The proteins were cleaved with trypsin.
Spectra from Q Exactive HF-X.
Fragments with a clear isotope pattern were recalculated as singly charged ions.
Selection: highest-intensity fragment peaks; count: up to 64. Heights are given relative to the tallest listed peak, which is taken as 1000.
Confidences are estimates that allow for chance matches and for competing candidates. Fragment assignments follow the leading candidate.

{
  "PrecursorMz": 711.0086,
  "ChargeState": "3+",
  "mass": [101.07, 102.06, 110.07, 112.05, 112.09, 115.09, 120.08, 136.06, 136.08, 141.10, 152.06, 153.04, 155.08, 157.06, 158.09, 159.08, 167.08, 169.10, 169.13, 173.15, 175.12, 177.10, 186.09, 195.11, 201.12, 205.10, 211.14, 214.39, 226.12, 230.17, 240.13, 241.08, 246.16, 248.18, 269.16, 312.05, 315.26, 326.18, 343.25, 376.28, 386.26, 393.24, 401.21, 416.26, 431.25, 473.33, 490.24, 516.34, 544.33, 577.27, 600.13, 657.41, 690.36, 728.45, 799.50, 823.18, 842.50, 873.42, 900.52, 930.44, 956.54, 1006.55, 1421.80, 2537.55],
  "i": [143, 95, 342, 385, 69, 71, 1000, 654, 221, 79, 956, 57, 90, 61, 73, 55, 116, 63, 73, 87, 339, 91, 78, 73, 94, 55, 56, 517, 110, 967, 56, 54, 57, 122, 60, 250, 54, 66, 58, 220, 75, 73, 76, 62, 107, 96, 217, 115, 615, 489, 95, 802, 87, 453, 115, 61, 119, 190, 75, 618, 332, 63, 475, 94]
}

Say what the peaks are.
175.12 y1 | 490.24 y6 | 577.27 y7 | 690.36 y8 | 431.25 b3 | 544.33 b4 | 657.41 b5 | 728.45 b6 | 842.50 b8 | 956.54 b10 | 158.09 y1-NH3 | 873.42 y11-H3PO4 | 930.44 y12-H3PO4 | 516.34 a4 | 177.10 internal GF-CO | 186.09 internal AGG | 201.12 internal SL | 205.10 internal GF | 112.09 immonium R-NH3 | 120.08 immonium F | 230.17 cleaved tag

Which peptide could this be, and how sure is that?
(+229.16)-GGSLLAGGGGFGGGS(+79.97)LSGGGGSR
Probability: 99%

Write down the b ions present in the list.
b3, b4, b5, b6, b8 and b10.

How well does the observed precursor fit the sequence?
Compared with the calculated m/z (711.0092), the error amounts to -0.9 ppm.